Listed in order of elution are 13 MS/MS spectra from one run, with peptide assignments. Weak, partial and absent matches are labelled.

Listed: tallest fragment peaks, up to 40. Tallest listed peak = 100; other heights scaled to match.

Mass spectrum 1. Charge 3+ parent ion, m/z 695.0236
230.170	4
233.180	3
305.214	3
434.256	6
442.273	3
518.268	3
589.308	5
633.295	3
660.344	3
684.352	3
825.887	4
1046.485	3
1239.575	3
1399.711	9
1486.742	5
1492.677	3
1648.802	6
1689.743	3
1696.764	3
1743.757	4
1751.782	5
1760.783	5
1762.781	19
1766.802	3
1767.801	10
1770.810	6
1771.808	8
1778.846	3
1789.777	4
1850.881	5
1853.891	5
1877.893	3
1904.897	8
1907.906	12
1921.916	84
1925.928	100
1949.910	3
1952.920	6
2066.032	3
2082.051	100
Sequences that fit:
1. (tmtpro)-EYSPAATTAENGGGK(tmtpro), carrying a sodium ion in place of a proton (+21.982 Da) at an undetermined site 25%
Assigned peaks: y12 at 1399.711 | y13 at 1486.742 | b1 at 434.256 | b3 at 684.352 | cleaved tag at 305.214

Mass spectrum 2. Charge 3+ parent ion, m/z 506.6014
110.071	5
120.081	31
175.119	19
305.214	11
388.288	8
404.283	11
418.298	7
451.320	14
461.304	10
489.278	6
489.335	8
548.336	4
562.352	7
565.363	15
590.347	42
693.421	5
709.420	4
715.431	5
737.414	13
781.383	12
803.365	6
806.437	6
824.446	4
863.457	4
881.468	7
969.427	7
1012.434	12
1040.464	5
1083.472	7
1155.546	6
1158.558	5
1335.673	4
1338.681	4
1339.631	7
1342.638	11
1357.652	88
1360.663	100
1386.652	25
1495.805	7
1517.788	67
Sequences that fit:
1. (tmtpro)-LAPEYEAAATR + a sodium ion in place of a proton (+21.982 Da) (site open) 40%
Assigned peaks: y1 at 175.119 | y5 at 489.278 | y7 at 781.383 | b1 at 418.298 | b2 at 489.335 | b4 at 737.414 | y9-NH3 at 1012.434 | y10-NH3 at 1083.472 | a4 at 709.420 | p at 1517.788 | cleaved tag at 305.214

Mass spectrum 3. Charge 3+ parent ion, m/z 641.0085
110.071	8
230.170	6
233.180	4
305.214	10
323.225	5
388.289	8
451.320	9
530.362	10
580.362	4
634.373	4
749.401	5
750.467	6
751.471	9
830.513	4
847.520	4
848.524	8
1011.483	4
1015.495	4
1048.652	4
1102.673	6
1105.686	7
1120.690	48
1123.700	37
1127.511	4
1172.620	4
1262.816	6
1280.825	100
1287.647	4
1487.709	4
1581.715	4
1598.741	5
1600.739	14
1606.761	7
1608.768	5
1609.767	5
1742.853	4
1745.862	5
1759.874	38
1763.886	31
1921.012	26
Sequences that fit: not identified

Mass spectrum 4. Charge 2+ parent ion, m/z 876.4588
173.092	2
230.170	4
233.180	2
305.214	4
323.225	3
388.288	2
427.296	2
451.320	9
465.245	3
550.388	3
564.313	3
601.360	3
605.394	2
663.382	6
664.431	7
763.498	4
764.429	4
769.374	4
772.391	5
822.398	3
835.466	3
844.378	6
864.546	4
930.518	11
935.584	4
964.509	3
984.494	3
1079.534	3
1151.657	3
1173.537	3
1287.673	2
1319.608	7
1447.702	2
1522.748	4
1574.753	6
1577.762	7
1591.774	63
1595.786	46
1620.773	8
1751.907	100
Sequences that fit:
1. (tmtpro)-C(cam)LEDSLEQK(tmtpro) with a sodium ion in place of a proton (+21.982 Da) (unlocalised) 40%
Assigned peaks: y1 at 451.320 | y5 at 930.518 | y8 at 1287.673 | b1 at 465.245 | b4 at 822.398 | b7 at 1173.537 | p at 1751.907 | cleaved tag at 305.214

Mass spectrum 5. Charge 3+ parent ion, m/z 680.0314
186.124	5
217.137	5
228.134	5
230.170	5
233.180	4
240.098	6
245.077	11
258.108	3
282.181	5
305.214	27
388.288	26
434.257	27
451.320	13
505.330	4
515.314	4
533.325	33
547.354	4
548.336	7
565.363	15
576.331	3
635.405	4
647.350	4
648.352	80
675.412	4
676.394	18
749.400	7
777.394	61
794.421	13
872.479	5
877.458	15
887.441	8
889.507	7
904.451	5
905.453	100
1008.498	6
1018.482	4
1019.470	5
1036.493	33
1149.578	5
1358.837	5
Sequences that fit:
1. (tmtpro)-EVDEQMLN(-nh3)VQNK(tmtpro) 70%
2. (tmtpro)-EVDEQMLNVQ(-nh3)NK(tmtpro) 5%
These differ only in where the modification sits.
Assigned peaks under the best match: y1 at 451.320 | y2 at 565.363 | y5 at 889.507 | b1 at 434.257 | b2 at 533.325 | b3 at 648.352 | b4 at 777.394 | b5 at 905.453 | b6 at 1036.493 | b7 at 1149.578 | y2-H2O at 547.354 | y2-NH3 at 548.336 | y3-H2O at 675.412 | y3-NH3 at 676.394 | y5-NH3 at 872.479 | b2-H2O at 515.314 | b5-H2O at 887.441 | b6-H2O at 1018.482 | b6-NH3 at 1019.470 | a2 at 505.330 | a4 at 749.400 | a5 at 877.458 | a6 at 1008.498 | int(VQ) at 228.134 | int(EQ-H2O) at 240.098 | int(DE) at 245.077 | int(EQ) at 258.108 | cleaved tag at 305.214

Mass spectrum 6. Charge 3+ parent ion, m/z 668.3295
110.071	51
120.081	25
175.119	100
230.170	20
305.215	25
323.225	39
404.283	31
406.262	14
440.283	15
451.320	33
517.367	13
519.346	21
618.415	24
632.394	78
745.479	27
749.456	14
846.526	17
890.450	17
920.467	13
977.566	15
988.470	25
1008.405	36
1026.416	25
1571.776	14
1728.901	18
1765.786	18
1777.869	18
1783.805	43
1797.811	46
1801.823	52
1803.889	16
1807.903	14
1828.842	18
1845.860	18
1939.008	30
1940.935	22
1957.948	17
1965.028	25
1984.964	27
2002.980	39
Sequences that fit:
1. (tmtpro)-TLVMLDEQGEQLER with a calcium ion in place of two protons (+37.947 Da) (unlocalised) 40%
Assigned peaks: y1 at 175.119 | y8 at 1026.416 | b1 at 406.262 | b2 at 519.346 | b3 at 618.415 | b4 at 749.456 | b6 at 977.566 | y8-H2O at 1008.405 | p at 2002.980 | cleaved tag at 305.215

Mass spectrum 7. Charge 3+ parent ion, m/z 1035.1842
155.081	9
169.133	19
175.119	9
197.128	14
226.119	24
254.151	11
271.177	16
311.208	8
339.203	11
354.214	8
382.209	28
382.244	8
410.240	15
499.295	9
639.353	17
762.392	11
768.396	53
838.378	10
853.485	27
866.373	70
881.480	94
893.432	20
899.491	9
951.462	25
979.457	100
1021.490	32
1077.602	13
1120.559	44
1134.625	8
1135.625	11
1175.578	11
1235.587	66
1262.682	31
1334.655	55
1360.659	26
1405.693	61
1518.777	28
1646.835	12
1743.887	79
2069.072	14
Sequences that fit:
1. (tmtpro)-GHS(ph)AEIPVGQPGALAVDVQMQNMTLR 90%
Chemical formula: C123[13C]7H217N36[15N]2O43PS2
Precursor error: -0.3 ppm
Bonds covered: 15 of 25
Assigned peaks: y1 at 175.119 | y6 at 762.392 | y7 at 893.432 | y8 at 1021.490 | y9 at 1120.559 | y10 at 1235.587 | y11 at 1334.655 | y12 at 1405.693 | y13 at 1518.777 | y15 at 1646.835 | y16 at 1743.887 | b2 at 499.295 | b5 at 866.373 | b6 at 979.457 | b8 at 1175.578 | b10 at 1360.659 | y2-NH3 at 271.177 | b4-H3PO4 at 639.353 | b5-H3PO4 at 768.396 | b6-H3PO4 at 881.480 | b8-H3PO4 at 1077.602 | b9-H3PO4 at 1134.625 | b10-H3PO4 at 1262.682 | a5 at 838.378 | a6 at 951.462 | int(PG) at 155.081 | int(PV-CO) at 169.133 | int(PV) at 197.128 | int(QP) at 226.119 | int(PVG) at 254.151 | int(PGAL) at 339.203 | int(PVGQ) at 382.209 | int(PGALA) at 410.240

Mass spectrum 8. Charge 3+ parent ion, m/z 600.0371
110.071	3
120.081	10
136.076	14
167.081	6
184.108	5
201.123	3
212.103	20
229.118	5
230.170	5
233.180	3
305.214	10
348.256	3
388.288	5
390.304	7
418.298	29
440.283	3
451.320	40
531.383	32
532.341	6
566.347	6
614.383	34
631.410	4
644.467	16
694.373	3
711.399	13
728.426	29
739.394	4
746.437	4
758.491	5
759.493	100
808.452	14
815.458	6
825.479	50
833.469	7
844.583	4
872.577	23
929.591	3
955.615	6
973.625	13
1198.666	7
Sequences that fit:
1. (tmtpro)-IILDLTPNYK(tmtpro) 99%
Chemical formula: C72[13C]14H142N14[15N]4O22
Precursor error: -0.1 ppm
Bonds covered: 9 of 9
Protein: Amino acid transporter heavy chain SLC3A2 (Slc3a2, Q794F9)
Assigned peaks: y1 at 451.320 | y2 at 614.383 | y3 at 728.426 | y4 at 825.479 | b1 at 418.298 | b2 at 531.383 | b3 at 644.467 | b4 at 759.493 | b5 at 872.577 | b6 at 973.625 | y3-NH3 at 711.399 | y4-NH3 at 808.452 | b6-H2O at 955.615 | a1 at 390.304 | a5 at 844.583 | int(PN-CO) at 184.108 | int(LD-CO) at 201.123 | int(PN) at 212.103 | int(LD) at 229.118 | immonium Y at 136.076 | cleaved tag at 305.214

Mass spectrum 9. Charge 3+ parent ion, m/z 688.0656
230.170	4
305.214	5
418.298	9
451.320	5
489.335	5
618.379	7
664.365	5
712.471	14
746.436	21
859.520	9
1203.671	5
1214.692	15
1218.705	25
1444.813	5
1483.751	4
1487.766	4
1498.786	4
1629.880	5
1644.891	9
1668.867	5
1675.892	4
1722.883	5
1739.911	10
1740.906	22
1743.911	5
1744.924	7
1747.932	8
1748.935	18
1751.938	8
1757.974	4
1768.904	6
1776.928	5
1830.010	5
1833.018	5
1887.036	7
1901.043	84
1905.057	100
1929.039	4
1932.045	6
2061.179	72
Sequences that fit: no reliable match

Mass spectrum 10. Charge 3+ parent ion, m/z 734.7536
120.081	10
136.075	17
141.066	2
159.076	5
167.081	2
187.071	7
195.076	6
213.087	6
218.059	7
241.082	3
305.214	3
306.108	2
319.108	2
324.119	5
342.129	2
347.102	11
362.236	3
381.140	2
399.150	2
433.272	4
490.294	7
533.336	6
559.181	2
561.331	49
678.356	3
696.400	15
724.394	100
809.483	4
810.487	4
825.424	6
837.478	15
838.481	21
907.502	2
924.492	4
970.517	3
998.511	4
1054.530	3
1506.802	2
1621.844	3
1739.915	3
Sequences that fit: not identified

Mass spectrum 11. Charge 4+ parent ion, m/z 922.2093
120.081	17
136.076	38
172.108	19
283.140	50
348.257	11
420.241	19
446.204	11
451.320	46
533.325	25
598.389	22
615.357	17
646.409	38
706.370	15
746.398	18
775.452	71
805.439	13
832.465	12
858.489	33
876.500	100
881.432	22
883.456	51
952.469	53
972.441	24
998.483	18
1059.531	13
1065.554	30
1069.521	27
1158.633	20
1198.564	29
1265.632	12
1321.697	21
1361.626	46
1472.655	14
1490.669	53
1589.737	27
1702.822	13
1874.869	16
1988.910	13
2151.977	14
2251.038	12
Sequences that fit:
1. (tmtpro)-DLLETPGQYLVYNGDLVEYEADHMAQLQR with an M+1 precursor 98%
Chemical formula: C157[13C]7H251N39[15N]2O53S
Bonds covered: 21 of 28
Protein: Exocyst complex component 8 (Exoc8, O54924)
Assigned peaks: y5 at 615.357 | y6 at 746.398 | y7 at 883.456 | y8 at 998.483 | y9 at 1069.521 | y10 at 1198.564 | y11 at 1361.626 | y12 at 1490.669 | y13 at 1589.737 | y14 at 1702.822 | y16 at 1874.869 | y17 at 1988.910 | y18 at 2151.977 | y19 at 2251.038 | b1 at 420.241 | b2 at 533.325 | b3 at 646.409 | b4 at 775.452 | b5 at 876.500 | b8 at 1158.633 | b9 at 1321.697 | y12-H2O at 1472.655 | b5-H2O at 858.489 | int(PGQ) at 283.140 | int(PGQY) at 446.204 | immonium Y at 136.076

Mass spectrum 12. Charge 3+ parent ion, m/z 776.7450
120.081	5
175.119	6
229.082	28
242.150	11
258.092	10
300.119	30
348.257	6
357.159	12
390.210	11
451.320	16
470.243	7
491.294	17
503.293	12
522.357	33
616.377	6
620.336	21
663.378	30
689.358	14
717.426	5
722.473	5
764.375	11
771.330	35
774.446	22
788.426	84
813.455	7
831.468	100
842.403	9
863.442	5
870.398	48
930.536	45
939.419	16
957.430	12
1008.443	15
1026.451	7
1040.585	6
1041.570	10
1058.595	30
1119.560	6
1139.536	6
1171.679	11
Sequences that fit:
1. (tmtpro)-WEC(triox)VSSILQVGGTIIGSAR 90%
Chemical formula: C94[13C]7H167N25[15N]2O33S
Precursor error: +0.7 ppm
Bonds covered: 15 of 18
Protein: ATP-dependent 6-phosphofructokinase, platelet type (Pfkp, P47860)
Assigned peaks: y1 at 175.119 | y4 at 390.210 | y5 at 503.293 | y6 at 616.377 | y7 at 717.426 | y8 at 774.446 | y9 at 831.468 | y10 at 930.536 | y11 at 1058.595 | y12 at 1171.679 | b1 at 491.294 | b2 at 620.336 | b3 at 771.330 | b4 at 870.398 | b5 at 957.430 | y9-H2O at 813.455 | y11-H2O at 1040.585 | y11-NH3 at 1041.570 | b5-H2O at 939.419 | b6-H2O at 1026.451 | b7-H2O at 1139.536 | a4 at 842.403 | int(LQ) at 242.150

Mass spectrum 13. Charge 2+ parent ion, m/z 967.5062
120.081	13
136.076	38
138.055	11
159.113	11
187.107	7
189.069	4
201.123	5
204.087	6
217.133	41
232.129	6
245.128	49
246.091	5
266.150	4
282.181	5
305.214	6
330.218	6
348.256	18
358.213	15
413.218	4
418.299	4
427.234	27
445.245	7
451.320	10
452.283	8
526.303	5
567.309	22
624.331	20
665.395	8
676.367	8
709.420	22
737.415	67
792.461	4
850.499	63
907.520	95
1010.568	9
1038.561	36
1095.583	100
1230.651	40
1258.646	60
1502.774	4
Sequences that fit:
1. (tmtpro)-FDGILGMGYPFISVN 99%
Chemical formula: C85[13C]7H137N17[15N]2O24S
Precursor error: -0.1 ppm
Bonds covered: 11 of 14
Protein: Cathepsin D (Ctsd, P24268)
Assigned peaks: y2 at 232.129 | y6 at 676.367 | b1 at 452.283 | b2 at 567.309 | b3 at 624.331 | b4 at 737.415 | b5 at 850.499 | b6 at 907.520 | b7 at 1038.561 | b8 at 1095.583 | b9 at 1258.646 | b11 at 1502.774 | a4 at 709.420 | a7 at 1010.568 | a9 at 1230.651 | int(SV-CO) at 159.113 | int(SV) at 187.107 | int(GM) at 189.069 | int(IS) at 201.123 | int(PF-CO) at 217.133 | int(PF) at 245.128 | int(GMG) at 246.091 | int(PFI) at 358.213 | int(PFIS) at 445.245 | immonium F at 120.081 | immonium Y at 136.076 | cleaved tag at 305.214

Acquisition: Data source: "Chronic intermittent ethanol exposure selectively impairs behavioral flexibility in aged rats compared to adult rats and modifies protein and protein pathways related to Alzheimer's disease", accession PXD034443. Species sampled: Rattus norvegicus. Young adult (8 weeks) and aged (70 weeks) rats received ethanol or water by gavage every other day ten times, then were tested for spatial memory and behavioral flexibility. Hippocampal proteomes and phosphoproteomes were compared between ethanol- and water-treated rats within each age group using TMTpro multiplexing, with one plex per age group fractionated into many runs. The sample: material: hippocampus; time: aged (70 weeks old at start); tmt mix: ethanol gavage and water gavage rats; fraction: 18. Cleaved with trypsin. Note that the instrument was Q Exactive HF.